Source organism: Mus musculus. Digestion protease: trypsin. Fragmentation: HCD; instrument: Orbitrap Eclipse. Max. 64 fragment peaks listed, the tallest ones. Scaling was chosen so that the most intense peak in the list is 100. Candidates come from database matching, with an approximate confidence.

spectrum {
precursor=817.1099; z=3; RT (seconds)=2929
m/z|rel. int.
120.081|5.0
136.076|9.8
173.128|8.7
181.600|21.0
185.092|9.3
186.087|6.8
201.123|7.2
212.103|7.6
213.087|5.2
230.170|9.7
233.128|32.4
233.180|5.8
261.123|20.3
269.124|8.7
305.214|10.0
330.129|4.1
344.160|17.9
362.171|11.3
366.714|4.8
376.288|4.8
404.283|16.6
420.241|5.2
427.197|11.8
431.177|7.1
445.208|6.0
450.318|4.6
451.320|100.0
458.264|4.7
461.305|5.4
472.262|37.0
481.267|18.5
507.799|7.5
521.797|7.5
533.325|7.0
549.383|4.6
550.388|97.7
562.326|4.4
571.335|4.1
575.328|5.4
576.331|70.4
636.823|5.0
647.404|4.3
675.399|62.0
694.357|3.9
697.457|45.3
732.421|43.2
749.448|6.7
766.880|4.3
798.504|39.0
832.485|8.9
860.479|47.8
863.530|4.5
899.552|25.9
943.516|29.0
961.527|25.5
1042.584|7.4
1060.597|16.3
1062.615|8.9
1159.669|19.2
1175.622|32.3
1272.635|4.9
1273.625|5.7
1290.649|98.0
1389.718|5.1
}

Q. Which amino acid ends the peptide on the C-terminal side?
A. It is lysine (K).

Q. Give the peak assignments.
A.
mz,ion
451.320,y1+ +K[TMTpro]
550.388,y2+ +V
697.457,y3+ +F
798.504,y4+ +T
899.552,y5+ +T
1062.615,y6+ +Y
1159.669,y7+ +P
1389.718,y9+ +DD
404.283,b1+ +[TMTpro]-V
461.305,b2+ +G
576.331,b3+ +D
675.399,b4+ +V
732.421,b5+ +G
860.479,b6+ +Q
961.527,b7+ +T
1060.597,b8+ +V
1175.622,b9+ +D
1290.649,b10+ +D
571.335,y7-H2O++
943.516,b7-H2O+
1042.584,b8-H2O+
1272.635,b10-H2O+
1273.625,b10-NH3+
376.288,a1+
647.404,a4+
832.485,a6+
173.128,internal-TV-CO
185.092,internal-DP-CO
186.087,internal-GQ
201.123,internal-TV
213.087,internal-DP
233.128,internal-PY-CO
261.123,internal-PY
330.129,internal-VDD
344.160,internal-PYT-H2O
362.171,internal-PYT
431.177,internal-TVDD
120.081,imm. F
136.076,imm. Y
305.214,whole tag

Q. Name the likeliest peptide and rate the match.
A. [TMTpro]-VGDVGQTVDDPYTTFVK[TMTpro] [confident]

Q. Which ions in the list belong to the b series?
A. b1, b2, b3, b4, b5, b6, b7, b8, b9 and b10.

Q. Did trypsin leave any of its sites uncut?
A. None.

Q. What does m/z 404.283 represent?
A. m/z 404.283 corresponds to b1+, i.e. the first residue (V), charge 1+.

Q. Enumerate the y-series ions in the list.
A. y1, y2, y3, y4, y5, y6, y7 and y9.